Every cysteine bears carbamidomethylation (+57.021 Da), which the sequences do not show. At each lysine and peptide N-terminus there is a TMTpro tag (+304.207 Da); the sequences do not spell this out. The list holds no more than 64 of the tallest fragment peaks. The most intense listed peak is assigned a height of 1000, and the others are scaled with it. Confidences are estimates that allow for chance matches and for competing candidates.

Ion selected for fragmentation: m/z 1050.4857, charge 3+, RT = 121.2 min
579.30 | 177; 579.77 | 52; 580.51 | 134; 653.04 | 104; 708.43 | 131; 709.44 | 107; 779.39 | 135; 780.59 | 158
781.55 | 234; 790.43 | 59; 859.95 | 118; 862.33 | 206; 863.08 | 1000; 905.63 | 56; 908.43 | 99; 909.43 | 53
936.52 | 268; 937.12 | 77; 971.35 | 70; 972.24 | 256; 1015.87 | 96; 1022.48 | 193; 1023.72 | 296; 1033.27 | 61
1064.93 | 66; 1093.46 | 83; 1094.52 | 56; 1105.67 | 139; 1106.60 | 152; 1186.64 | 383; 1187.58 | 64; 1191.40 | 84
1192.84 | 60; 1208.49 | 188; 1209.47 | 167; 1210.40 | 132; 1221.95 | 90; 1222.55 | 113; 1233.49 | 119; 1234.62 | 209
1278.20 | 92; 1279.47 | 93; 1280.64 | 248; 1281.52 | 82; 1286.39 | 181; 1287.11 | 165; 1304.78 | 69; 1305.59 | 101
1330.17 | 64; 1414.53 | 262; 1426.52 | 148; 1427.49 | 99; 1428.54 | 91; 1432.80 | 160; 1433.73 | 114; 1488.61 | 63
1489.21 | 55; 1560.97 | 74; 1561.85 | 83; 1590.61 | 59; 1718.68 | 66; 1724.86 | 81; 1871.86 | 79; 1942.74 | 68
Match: QDLEDSLQAQQYFADANEAESWMR
Confidence: 99%
Next best: none
Formula: C129[13C]7H202N34[15N]2O48S
Calculated mass: 3148.4368 Da
Mass error: -0.5 ppm
Share of listed intensity explained: 33%
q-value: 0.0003
Organism: Mus musculus
Measured neutral mass: 3148.435 Da
Order not fixed by the main ion series: Q1-E4, S6-L7, Q8-A9, S21-R24
Interpreted peaks: 579.30 -> y4 | 708.43 -> y5 | 779.39 -> y6 | 908.43 -> y7 | 1022.48 -> y8 | 1093.46 -> y9 | 1208.49 -> y10 | 1279.47 -> y11 | 1426.52 -> y12 | 790.43 -> b4 | 905.63 -> b5 | 1105.67 -> b7 | 1304.78 -> b9 | 653.04 -> b9^2 | 1432.80 -> b10 | 1560.97 -> b11 | 862.33 -> b12^2 | 1221.95 -> b19^2 | 1286.39 -> b20^2 | 909.43 -> y7 isotope | 1094.52 -> y9 isotope | 1209.47 -> y10 isotope | 1427.49 -> y12 isotope | 1433.73 -> b10 isotope | 1561.85 -> b11 isotope

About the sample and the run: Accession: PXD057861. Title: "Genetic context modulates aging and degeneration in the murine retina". Taxonomy: Mus musculus. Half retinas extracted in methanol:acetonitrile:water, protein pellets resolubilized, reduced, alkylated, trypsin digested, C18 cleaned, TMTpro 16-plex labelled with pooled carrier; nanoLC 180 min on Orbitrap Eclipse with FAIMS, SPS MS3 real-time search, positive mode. Recorded for this sample: material: retina; mixed conditions: nine mouse strains at 4, 12 and 18 months, both sexes, plus pooled carrier channel. Digested with trypsin. Measured on Orbitrap Eclipse (CID). Fragment masses are of low resolution, good to about 0.5 m/z.